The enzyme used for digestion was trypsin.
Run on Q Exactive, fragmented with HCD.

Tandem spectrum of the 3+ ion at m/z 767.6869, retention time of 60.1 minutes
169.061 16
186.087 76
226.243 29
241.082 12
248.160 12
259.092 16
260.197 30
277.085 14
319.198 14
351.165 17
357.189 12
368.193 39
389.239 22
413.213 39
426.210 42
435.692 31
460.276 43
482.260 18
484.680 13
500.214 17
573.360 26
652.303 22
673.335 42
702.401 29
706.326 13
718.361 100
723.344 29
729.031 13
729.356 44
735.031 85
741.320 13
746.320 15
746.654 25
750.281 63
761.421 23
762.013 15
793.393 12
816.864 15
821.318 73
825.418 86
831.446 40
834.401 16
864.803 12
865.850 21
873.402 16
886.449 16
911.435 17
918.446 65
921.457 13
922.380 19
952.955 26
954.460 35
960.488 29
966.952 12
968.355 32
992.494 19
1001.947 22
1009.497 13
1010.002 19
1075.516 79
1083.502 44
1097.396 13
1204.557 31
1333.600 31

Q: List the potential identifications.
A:
  ANLS[+79.9663]PAGDKANVEEPM[+15.9949]VYATK, firm

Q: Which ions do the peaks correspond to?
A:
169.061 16 b2-NH3
186.087 76 b2
226.243 29 ?
241.082 12 ?
248.160 12 y2
259.092 16 ?
260.197 30 ?
277.085 14 ?
319.198 14 y3
351.165 17 ?
357.189 12 ?
368.193 39 b4-H3PO4
389.239 22 ?
413.213 39 y7++
426.210 42 ?
435.692 31 ?
460.276 43 ?
482.260 18 y4
484.680 13 ?
500.214 17 ?
573.360 26 ?
652.303 22 ?
673.335 42 ?
702.401 29 ?
706.326 13 ?
718.361 100 ?
723.344 29 ?
729.031 13 ?
729.356 44 ?
735.031 85 prec-H3PO4+++
741.320 13 ?
746.320 15 ?
746.654 25 ?
750.281 63 ?
761.421 23 y7-CH4SO
762.013 15 prec-NH3+++
793.393 12 ?
816.864 15 ?
821.318 73 ?
825.418 86 y7
831.446 40 ?
834.401 16 y15++
864.803 12 ?
865.850 21 ?
873.402 16 ?
886.449 16 y17-CH4SO++
911.435 17 ?
918.446 65 y17++
921.457 13 ?
922.380 19 ?
952.955 26 y18-H3PO4++
954.460 35 y8
960.488 29 ?
966.952 12 ?
968.355 32 ?
992.494 19 ?
1001.947 22 y18++
1009.497 13 y19-H3PO4++
1010.002 19 y19-H3PO4++ 13C
1075.516 79 ?
1083.502 44 y9
1097.396 13 ?
1204.557 31 ?
1333.600 31 ?

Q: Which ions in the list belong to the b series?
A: b2.

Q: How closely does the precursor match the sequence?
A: The calculated value is m/z 767.6871, and the resulting error is -0.3 ppm.

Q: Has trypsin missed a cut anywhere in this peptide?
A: The missed-cleavage count is 1, with no cut after K9.